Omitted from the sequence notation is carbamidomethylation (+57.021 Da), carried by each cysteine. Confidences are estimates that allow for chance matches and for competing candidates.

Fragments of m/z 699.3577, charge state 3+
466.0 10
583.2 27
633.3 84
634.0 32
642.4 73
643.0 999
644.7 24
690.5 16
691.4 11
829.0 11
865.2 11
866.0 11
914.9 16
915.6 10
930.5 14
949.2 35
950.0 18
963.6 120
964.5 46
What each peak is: y17(2+) (963.6), y17(3+) (643.0)
Best candidate: GLPPEAAEIIVFDNNFHGR (about even)
Measured neutral mass: 2095.051 Da

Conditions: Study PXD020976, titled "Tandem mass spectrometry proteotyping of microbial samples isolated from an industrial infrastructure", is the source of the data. enzyme=trypsin. Source instrument: LTQ Orbitrap. The fragment scans are low resolution (about ±0.5 m/z).